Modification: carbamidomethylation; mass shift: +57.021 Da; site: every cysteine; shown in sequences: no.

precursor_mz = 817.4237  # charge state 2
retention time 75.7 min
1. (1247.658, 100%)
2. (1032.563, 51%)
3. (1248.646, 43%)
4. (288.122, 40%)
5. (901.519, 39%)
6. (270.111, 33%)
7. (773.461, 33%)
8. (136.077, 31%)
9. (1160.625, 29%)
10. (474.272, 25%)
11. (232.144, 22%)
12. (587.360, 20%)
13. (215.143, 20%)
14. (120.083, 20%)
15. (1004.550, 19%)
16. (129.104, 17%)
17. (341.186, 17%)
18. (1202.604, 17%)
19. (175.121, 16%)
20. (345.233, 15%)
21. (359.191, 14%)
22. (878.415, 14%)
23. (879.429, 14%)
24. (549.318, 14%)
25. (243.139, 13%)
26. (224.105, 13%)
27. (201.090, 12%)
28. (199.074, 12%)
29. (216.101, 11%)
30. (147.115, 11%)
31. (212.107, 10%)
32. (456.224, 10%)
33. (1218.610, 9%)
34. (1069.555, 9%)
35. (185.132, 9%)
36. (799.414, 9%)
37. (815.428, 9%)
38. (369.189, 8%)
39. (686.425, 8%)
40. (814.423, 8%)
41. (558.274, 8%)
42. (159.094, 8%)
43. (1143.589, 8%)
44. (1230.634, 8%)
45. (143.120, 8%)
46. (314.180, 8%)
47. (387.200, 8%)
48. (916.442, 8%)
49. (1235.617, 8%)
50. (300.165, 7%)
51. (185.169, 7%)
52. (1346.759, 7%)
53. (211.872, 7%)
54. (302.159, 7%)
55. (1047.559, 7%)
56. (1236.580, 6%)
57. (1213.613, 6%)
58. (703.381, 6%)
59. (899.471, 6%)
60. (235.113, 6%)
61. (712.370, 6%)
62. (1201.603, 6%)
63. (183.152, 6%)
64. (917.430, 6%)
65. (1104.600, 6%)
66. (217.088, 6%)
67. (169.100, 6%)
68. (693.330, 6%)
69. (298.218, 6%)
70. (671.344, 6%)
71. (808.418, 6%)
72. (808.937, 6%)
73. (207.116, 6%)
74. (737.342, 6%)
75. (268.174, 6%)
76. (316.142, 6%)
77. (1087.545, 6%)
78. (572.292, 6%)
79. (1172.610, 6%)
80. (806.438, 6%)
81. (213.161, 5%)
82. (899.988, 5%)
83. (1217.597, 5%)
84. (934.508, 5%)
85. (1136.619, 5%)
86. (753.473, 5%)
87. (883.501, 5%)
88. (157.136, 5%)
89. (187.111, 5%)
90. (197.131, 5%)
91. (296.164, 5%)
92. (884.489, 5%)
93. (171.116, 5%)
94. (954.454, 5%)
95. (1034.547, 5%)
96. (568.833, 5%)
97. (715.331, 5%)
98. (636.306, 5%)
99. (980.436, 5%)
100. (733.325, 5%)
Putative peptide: ESAVSQMQSVIELGR
Confidence: 0.99
Lower-ranked matches: none in contention
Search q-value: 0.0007
Protein match: Isoleucine--tRNA ligase, cytoplasmic (IARS1, P41252)
Species: Homo sapiens
Neutral mass: 1632.833 Da
Peptide ends: one end was not made by the enzyme
Order taken from the database: E1-S2
Annotation:
- 175.121: y1
- 199.074: b2-H2O
- 217.088: b2
- 232.144: y2
- 270.111: b3-H2O
- 288.122: b3
- 345.233: y3
- 474.272: y4
- 587.360: y5
- 686.425: y6
- 733.325: b7
- 773.461: y7
- 808.418: prec-H2O++
- 883.501: y8-H2O
- 884.489: y8-NH3
- 901.519: y8
- 1032.563: y9
- 1143.589: y10-NH3
- 1160.625: y10
- 1230.634: y11-NH3
- 1247.658: y11

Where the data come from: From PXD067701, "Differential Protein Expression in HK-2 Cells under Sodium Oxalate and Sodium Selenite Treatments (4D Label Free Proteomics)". Species sampled: Homo sapiens. Sample details: strain: HK-2; material: cells. Protein cleavage by trypsin. How were the spectra acquired? On Q Exactive, using HCD.